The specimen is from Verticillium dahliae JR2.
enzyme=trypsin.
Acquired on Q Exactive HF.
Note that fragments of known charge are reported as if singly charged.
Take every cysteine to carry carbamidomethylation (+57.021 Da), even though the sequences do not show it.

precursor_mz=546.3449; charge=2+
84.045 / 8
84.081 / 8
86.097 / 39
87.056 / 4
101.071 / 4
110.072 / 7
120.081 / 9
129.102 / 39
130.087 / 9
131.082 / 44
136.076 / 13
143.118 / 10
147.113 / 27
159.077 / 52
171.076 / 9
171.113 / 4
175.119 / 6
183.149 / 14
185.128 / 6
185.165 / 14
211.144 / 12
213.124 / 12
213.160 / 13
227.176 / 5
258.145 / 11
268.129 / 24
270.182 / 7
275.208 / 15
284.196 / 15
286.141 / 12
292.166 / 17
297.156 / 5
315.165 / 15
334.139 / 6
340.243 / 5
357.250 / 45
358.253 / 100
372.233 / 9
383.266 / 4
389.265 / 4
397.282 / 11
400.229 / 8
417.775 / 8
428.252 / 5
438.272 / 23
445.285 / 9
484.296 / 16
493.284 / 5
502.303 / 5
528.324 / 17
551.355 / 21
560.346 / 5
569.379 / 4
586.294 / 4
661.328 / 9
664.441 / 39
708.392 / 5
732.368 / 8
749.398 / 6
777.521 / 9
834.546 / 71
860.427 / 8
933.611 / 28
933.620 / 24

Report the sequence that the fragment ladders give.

The precursor ion (m/z 546.3449, charge 2+) has a neutral mass of 1090.675 Da.

y ladder from the C-terminus, baseline water + proton = 19.018:
y1 147.113: +128.095 = K
y2 275.208: +128.095 = K
y3 438.272: +163.064 = Y
y4 551.355: +113.083 = L/I
y5 664.441: +113.086 = L/I
y6 777.521: +113.080 = L/I
y7 834.546: +57.025 = G
y8 933.611: +99.065 = V
What is left from the last y ion to MH+: 158.07 = a gap that fits A + S, or G + T (order open)

b series, N-terminal residue first, counted from a proton (1.007):
b2 159.077: +158.070 = a gap that fits A + S, or G + T (order open)
b3 258.145: +99.068 = V
b4 315.165: +57.020 = G
b5 428.252: +113.087 = L/I

Sequence with mass gaps: [158.070]VGLLLYKK. Read L as L or I.

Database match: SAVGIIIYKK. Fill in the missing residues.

158.070 Da is SA, whose residues add up to 158.069.
The whole peptide comes to 1090.675 Da, against 1090.675 measured.

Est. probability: 0.99
Annotation: y7 834.546 | b2 159.077 | a2 131.082 | immonium L/I 86.097 | y1-H2O 129.102 | y5 664.441 | y8 933.611 | y1 147.113 | y3 438.272 | y4 551.355 | internal YK 292.166 | b4 315.165 | y2 275.208 | internal GII 284.196 | immonium Y 136.076 | internal GIII 397.282 | b3 258.145 | internal AV-CO 143.118 | y6 777.521 | y1-NH3 130.087 | y7^2 417.775 | immonium K-NH3 84.081 | internal VGI 270.182 | internal II 227.176 | b5 428.252 | b4-H2O 297.156 | internal AV 171.113 | y6^2 389.265 | internal VGII 383.266